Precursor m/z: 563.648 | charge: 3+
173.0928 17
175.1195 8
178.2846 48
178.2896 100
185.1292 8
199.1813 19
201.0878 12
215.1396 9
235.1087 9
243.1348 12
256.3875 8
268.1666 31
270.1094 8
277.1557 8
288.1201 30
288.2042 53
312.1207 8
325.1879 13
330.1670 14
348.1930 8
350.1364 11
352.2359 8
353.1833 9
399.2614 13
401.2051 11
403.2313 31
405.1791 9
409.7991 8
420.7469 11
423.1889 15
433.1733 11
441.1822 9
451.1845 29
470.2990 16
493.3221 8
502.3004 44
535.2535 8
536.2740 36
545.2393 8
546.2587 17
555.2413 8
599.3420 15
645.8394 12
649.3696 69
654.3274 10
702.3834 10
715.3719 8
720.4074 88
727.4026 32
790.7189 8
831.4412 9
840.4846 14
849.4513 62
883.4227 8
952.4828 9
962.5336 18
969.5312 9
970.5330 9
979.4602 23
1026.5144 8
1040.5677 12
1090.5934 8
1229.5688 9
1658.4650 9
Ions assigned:
m/z 175.1195: y1
m/z 288.2042: y2
m/z 403.2313: y3
m/z 502.3004: y4
m/z 649.3696: y5
m/z 325.1879: y5^2
m/z 720.4074: y6
m/z 849.4513: y7
m/z 962.5336: y8
m/z 1090.5934: y9
m/z 645.8394: y11^2
m/z 702.3834: y12^2
m/z 173.0928: b2
m/z 399.2614: b4
m/z 470.2990: b5
m/z 599.3420: b6
m/z 727.4026: b7
m/z 840.4846: b8
m/z 969.5312: b9
m/z 1040.5677: b10
m/z 831.4412: y7-H2O
m/z 268.1666: b3-H2O
m/z 185.1292: int. LA
m/z 201.0878: int. AE
m/z 215.1396: int. TI
m/z 243.1348: int. LE
m/z 970.5330: b9 isotope
Putative peptide: ATILAEQLEAFVDLR
Probability: 0.99
Modified residues: none
Share of listed intensity explained: 53%
Organism: Escherichia coli
Cleavage: one end was not made by the enzyme
Stretches of unproven order: A1-T2

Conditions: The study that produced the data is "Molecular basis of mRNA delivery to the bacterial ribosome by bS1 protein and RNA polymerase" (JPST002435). Sample organism: Escherichia coli. Sample details: fraction: peptide SEC fraction 8. Proteolysis: trypsin. How were the spectra acquired? On Orbitrap Fusion Lumos, using HCD.